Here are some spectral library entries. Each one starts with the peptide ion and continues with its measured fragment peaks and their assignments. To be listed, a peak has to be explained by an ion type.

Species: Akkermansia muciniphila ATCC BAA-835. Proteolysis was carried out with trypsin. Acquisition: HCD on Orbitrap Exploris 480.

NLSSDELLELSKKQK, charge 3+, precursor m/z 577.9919
102.055 3 Imm-E
129.102 14 y1-H2O
147.112 5 y1
199.180 20 int. LL-CO
200.139 90 a2
211.106 5 b2-NH3
227.176 12 int. LL
228.134 21 b2
243.134 5 int. EL
245.076 6 int. DE
257.161 4 y2-H2O
258.146 4 y2-NH3
272.087 4 int. SSD-H2O
275.172 4 y2
290.098 5 int. SSD
332.107 6 int. SDE
358.161 7 int. DEL
403.267 9 y3
419.141 13 int. SSDE
445.192 4 int. SDEL
487.306 6 y8++
531.364 5 y4
543.848 8 y9++
599.365 4 y10-H2O++
608.368 10 y10++
618.393 17 y5
665.880 12 y11++
709.398 27 y12++
731.480 16 y6
743.907 14 y13-H2O++
752.909 100 y13++
809.448 8 y14++
842.512 5 y7-H2O
860.520 27 y7
973.602 24 y8
1086.698 7 y9
Match probability: 0.90

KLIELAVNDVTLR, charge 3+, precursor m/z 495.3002
175.119 22 y1
329.145 12 int. VND
356.219 9 int. LIE
389.251 91 y3
427.258 9 int. IELA
484.313 12 b4
488.319 49 y4
597.398 33 b5
603.346 53 y5
668.434 81 b6
700.361 26 y6-NH3
717.388 100 y6
767.502 17 b7
799.432 9 y7-NH3
816.462 15 y7
Match probability: 0.99